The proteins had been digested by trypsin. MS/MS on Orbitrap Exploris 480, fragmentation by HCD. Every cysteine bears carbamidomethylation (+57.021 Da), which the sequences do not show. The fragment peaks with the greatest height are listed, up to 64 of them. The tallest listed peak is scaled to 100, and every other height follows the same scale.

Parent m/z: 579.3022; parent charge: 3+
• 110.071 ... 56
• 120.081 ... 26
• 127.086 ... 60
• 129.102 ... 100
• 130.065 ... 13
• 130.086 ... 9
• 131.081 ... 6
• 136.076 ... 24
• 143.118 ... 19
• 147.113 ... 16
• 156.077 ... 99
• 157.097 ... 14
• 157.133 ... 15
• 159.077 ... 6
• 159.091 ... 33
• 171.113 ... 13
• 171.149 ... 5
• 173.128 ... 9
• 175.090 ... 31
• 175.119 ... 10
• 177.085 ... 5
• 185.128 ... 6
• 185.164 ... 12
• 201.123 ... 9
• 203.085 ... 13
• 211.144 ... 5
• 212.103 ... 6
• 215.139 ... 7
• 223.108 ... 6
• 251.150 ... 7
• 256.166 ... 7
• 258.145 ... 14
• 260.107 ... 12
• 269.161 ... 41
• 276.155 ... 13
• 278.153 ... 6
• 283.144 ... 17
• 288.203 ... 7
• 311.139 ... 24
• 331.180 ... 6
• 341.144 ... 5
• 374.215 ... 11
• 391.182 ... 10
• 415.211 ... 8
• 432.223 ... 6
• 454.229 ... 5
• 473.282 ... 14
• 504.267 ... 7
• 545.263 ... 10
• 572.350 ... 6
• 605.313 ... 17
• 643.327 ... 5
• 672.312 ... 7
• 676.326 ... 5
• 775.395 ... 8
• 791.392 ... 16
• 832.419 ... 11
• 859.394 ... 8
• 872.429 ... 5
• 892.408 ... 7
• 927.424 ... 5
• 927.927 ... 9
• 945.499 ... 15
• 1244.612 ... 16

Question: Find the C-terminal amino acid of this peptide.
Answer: Lysine, written K.

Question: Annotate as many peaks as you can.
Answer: y1 at 147.113, y2 at 276.155, y3 at 391.182, y4 at 504.267, y5 at 605.313, y6 at 791.392, y11 at 1244.612, b2 at 201.123, b7 at 775.395, b8 at 832.419, b9 at 945.499, y1-18 at 129.102, y1-17 at 130.086, y2-18 at 258.145, a2 at 173.128, internal-PEGG at 341.144, internal-PEGGI at 454.229, Imm-Y at 136.076, Imm-W at 159.091

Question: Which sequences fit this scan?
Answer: ISYKPEGGIWTIDEK (near certain, 99%)

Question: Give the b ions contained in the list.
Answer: b2, b7, b8 and b9.

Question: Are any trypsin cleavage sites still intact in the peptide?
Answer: None present.